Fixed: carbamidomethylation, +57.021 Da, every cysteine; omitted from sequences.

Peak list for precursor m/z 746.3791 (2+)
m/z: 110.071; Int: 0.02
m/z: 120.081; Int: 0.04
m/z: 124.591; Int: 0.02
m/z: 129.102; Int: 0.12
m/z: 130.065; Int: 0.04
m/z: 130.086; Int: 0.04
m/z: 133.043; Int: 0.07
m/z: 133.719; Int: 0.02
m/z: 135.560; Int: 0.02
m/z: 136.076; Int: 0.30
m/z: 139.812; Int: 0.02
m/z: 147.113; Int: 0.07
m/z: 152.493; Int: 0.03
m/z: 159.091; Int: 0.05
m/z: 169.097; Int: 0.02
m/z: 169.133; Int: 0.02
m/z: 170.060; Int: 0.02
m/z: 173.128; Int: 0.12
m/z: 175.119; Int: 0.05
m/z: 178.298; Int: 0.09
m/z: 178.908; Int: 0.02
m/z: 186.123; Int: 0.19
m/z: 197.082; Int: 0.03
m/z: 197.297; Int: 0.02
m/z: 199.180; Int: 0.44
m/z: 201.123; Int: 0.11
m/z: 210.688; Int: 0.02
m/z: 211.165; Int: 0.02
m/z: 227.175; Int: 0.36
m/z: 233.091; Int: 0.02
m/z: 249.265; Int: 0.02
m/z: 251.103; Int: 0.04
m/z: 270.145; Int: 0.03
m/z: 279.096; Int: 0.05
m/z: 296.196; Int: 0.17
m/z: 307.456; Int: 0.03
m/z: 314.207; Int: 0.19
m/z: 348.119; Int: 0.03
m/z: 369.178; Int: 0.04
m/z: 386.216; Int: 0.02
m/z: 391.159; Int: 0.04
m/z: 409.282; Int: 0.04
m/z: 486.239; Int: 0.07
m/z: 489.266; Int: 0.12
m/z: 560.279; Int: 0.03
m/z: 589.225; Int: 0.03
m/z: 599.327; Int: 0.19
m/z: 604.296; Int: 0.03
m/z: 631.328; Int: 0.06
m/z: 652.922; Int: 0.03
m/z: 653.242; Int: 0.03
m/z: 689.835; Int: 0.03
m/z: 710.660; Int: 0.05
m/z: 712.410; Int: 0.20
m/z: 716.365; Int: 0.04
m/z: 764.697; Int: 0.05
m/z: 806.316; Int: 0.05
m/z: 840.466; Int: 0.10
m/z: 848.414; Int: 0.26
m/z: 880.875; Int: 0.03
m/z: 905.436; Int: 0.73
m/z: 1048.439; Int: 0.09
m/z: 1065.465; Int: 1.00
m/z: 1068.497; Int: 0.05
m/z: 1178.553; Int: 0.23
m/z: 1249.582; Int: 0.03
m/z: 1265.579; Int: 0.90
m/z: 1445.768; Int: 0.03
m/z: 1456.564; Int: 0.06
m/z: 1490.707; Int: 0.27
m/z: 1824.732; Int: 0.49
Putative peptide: LLSLCGPFDDNIK
Match confidence: 0.99
Modifications: only the fixed ones
Error: -0.2 ppm
Matched intensity: 62%
Cleavages seen: 9 of 12
Precursor neutral mass: 1490.744 Da
Stretches of unproven order: P7-F8, D10-I12
Ions assigned: {"F immonium": 120.081, "y(1)-H2O+": 129.102, "y(1)-NH3+": 130.086, "C(cam) immonium": 133.043, "y(1)+": 147.113, "internal LS-CO": 173.128, "a(2)+": 199.180, "internal LS": 201.123, "b(2)+": 227.175, "b(3)-H2O+": 296.196, "b(3)+": 314.207, "b(4)-H2O+": 409.282, "y(4)+": 489.266, "internal PFDDN": 589.225, "y(5)+": 604.296, "y(12)++": 689.835, "y(7)+": 848.414, "y(8)+": 905.436, "y(9)-NH3+": 1048.439, "y(9)+": 1065.465, "y(10)+": 1178.553, "y(11)+": 1265.579}

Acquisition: The protease here was trypsin. Which instrument? Orbitrap Fusion Lumos. Fragment m/z values are singly charged equivalents where a charge could be assigned, and as recorded otherwise.